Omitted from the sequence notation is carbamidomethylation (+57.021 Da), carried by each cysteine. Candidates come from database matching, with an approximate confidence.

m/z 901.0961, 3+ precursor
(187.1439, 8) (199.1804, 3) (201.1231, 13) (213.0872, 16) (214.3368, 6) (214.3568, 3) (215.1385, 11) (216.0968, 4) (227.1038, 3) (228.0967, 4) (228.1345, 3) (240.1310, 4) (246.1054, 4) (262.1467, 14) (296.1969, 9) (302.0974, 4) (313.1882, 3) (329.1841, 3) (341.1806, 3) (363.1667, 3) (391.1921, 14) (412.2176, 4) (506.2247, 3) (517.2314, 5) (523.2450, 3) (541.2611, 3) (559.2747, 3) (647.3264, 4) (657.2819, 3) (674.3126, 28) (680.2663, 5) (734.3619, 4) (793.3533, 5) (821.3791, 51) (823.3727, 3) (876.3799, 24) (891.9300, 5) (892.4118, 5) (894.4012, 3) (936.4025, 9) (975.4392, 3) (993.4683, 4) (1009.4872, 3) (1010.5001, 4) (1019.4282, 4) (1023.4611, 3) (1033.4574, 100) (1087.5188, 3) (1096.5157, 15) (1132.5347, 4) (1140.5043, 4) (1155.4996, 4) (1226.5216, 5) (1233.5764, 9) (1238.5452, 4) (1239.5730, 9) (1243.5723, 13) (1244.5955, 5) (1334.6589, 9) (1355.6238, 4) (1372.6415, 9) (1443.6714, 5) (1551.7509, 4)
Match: VTITNFPGDHSGELTVPDFPADESR
Chance of being right: 0.90
Molecular formula: C118H177N31O42; Monoisotopic mass: 2700.2667 Da; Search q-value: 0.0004; Precursor neutral mass: 2700.266 Da; Residues the ladder does not order: V1-T2, I3-E13, P20-A21, S24-R25
Explained peaks: 187.1439 is TI-CO internal, 201.1231 is b2, 213.0872 is PD internal, 215.1385 is TI internal, 216.0968 is TN internal, 262.1467 is y2, 296.1969 is b3-H2O, 329.1841 is ITN internal, 363.1667 is TNF internal, 391.1921 is y3, 506.2247 is y4, 517.2314 is y9 2+, 657.2819 is y6-NH3, 674.3126 is y6, 821.3791 is y7, 936.4025 is y8, 1033.4574 is y9, 1132.5347 is y10, 1233.5764 is y11, 1355.6238 is b13, 1551.7509 is b15-H2O

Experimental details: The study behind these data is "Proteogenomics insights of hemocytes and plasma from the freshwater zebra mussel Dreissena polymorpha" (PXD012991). The sample material stems from Dreissena polymorpha. Proteolysis: trypsin. Instrument: Q Exactive.